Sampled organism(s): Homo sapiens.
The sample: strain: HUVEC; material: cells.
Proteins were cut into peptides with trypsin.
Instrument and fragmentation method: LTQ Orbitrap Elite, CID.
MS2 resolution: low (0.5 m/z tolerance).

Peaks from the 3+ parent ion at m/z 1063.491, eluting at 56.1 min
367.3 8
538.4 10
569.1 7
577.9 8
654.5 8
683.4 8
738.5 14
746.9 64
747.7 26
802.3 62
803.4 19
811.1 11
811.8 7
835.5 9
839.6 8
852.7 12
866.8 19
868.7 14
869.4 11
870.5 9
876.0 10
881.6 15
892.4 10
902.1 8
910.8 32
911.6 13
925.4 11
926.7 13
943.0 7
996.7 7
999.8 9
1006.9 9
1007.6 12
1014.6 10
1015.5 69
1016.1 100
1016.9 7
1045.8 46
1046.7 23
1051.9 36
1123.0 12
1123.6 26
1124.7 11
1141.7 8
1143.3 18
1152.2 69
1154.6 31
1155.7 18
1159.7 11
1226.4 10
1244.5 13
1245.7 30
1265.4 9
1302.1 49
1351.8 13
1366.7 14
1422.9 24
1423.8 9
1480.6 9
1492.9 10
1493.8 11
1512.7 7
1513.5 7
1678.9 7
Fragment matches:
y3 +GYK 367.3
y8 925.4
y11 +GGD 1154.6
y14²⁺ +PLQ 746.9
y15²⁺ +Q 811.1
y19²⁺ 1015.5
y24²⁺ 1302.1
y26²⁺ +NQ 1422.9
b19²⁺ 1045.8
y12-NH3 1265.4
b7-NH3 869.4
b15-NH3 1678.9
b15-H2O²⁺ 839.6
y11²⁺ or y16-H2O³⁺ 577.9
y17²⁺ or y25³⁺ 910.8
y21²⁺ or b21-H2O²⁺ 1123.0
y23²⁺ or b23²⁺ 1244.5
y11 M+1 1155.7
Proposed peptide: QTNNQNWGSQPIAQQPLQGGDHSGNYGYK isolated at M+1
Posterior probability: 0.40
Also possible: QTNNQNWGSQ[Deamidated]PIAQQPLQGGDHSGNYGYK, probability 0.15; QTNNQN[Deamidated]WGSQPIAQQPLQGGDHSGNYGYK, probability 0.10; QTNNQNWGSQPIAQ[Deamidated]QPLQGGDHSGNYGYK, probability 0.05; other, probability 0.30
Measured neutral mass: 3187.451 Da (M+1 peak)